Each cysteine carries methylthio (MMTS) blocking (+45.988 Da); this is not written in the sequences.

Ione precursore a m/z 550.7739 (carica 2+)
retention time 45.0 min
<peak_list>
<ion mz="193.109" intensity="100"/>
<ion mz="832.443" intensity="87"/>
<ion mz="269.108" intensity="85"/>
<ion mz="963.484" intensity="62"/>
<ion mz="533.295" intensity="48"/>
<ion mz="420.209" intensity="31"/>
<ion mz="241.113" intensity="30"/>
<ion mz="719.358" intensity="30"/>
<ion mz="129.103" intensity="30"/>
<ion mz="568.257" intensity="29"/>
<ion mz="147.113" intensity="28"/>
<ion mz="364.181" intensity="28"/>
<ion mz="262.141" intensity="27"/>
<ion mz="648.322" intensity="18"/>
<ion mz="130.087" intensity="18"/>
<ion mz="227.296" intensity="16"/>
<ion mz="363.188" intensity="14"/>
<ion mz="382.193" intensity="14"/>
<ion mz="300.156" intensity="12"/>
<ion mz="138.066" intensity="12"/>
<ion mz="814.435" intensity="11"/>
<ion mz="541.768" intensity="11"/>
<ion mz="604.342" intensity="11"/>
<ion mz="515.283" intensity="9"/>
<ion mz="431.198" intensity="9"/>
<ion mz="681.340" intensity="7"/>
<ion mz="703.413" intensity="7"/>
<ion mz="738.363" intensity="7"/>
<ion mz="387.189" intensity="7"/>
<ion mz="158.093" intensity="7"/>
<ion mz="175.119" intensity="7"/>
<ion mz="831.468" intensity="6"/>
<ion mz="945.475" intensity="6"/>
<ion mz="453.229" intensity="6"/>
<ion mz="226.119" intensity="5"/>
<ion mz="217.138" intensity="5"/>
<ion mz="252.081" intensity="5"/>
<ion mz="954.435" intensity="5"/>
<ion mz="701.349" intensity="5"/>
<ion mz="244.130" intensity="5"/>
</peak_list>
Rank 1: HMLADLGTDK, 99%
Mods: none | Monoisotopic mass: 1099.5332 Da | Mass error: +0.0 ppm | Intensity explained: 79% | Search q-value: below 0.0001 | Residues whose order the peaks leave open: none
Ion assignments:
ion	m/z
y1-H2O	129.103
y1-NH3	130.087
y1	147.113
a2	241.113
y2-H2O	244.130
y2	262.141
b2	269.108
internal-LAD	300.156
y3	363.188
b3-H2O	364.181
b3	382.193
internal-DLGT	387.189
y4	420.209
internal-MLAD	431.198
b4	453.229
y5-H2O	515.283
y5	533.295
prec-H2O^2	541.768
b5	568.257
y6	648.322
b6	681.340
y7-H2O	701.349
y7	719.358
b7	738.363
y8-H2O	814.435
y8	832.443
y9-H2O	945.475
b9	954.435
y9	963.484

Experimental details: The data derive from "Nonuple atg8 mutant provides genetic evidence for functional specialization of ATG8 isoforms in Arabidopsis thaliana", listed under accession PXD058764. The sample analysed here came from Arabidopsis thaliana. The sample: strain: Col-0; material: seedlings, 7-day-old; extract: streptavidin pull-down of biotinylated proteins, on-bead trypsin digest. The digest was prepared with trypsin. For these measurements the instrument was Orbitrap Exploris 480 and fragmentation was done by HCD.